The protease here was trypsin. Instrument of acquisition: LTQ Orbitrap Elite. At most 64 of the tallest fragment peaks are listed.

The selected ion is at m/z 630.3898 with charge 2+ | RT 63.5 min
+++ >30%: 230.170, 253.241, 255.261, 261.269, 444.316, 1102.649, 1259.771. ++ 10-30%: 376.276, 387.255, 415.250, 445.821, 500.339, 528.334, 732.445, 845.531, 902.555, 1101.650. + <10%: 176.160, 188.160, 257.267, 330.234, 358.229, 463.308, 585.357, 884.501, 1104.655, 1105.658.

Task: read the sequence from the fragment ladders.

Precursor record: m/z 630.3898 | charge 2+ | neutral mass 1258.765 Da.

Reading from the C-terminal end, the y series starts at water plus a proton (19.018):
y1 376.276: +357.258 = K(+229.16)
y2 463.308: +87.032 = S
y? 732.445: +269.137 = a gap that this step does not resolve
y? 845.531: +113.086 = L/I
y? 902.555: +57.024 = G
Delta (MH+ - last y): 357.22 = Q with the terminal +229.16

b series, N-terminal residue first, counted from a proton (1.007):
b1 358.229: +357.222 = Q with the terminal +229.16
b2 415.250: +57.021 = G
b3 528.334: +113.084 = L/I
b? 884.501: +356.167 = a gap that this step does not resolve
MH+ minus water minus the last b ion: 357.26 = K(+229.16)

That gives (tmt)-QGL[gap 269.137]SK(tmt); these steps do not settle the rest. Leu and Ile weigh the same, so both are written L.

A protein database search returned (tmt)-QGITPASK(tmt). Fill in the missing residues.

269.137 Da is TPA, whose residues add up to 269.138.
The peptide's calculated mass is 1258.765 Da.

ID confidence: 98%
Assigned peaks: 1259.771 (p), 230.170 (tag ion), 415.250 (b2), 528.334 (b3), 376.276 (y1), 845.531 (y6), 732.445 (y5), 500.339 (a3), 902.555 (y7), 387.255 (a2), 330.234 (a1), 463.308 (y2), 884.501 (b7), 358.229 (b1)